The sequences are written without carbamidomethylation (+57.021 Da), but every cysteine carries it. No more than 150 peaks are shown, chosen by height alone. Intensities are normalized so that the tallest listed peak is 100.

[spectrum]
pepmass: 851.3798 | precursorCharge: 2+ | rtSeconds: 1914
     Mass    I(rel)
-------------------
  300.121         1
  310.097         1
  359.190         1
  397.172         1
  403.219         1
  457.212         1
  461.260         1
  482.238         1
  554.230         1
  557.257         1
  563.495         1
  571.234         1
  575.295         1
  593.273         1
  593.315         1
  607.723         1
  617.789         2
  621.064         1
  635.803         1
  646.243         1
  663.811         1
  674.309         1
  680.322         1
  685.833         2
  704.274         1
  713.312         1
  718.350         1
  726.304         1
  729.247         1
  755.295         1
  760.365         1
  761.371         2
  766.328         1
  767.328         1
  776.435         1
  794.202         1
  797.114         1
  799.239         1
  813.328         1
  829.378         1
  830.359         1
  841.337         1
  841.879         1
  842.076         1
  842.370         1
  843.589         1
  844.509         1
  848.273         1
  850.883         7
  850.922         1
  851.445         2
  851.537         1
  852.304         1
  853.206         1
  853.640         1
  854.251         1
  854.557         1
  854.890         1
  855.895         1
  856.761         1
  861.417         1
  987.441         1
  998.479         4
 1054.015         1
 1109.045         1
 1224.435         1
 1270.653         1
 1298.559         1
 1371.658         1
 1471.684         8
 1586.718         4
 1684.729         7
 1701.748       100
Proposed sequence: DN[+0.9840]TTGVDHTWNGVER
Certainty: 0.85
Modified residues: deamidation on N2 | Molecular formula: C70H104N22O28 | Precursor error: +3.5 ppm | Order not fixed by the main ion series: T4-V6, W10-R15
Assigned peaks: 760.37 -> y6, 861.42 -> y7, 998.48 -> y8, 557.26 -> y9++, 685.83 -> y12++, 1471.68 -> y13, 1586.72 -> y14, 704.27 -> b7, 841.34 -> b8, 571.23 -> b6-H2O, 1701.75 -> precursor

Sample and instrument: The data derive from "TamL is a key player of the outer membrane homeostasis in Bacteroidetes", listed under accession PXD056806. In terms of species, the sample is from Flavobacterium johnsoniae. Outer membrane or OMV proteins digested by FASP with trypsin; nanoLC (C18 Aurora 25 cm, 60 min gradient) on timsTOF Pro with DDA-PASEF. Digestion protease: trypsin. Which instrument? timsTOF Pro.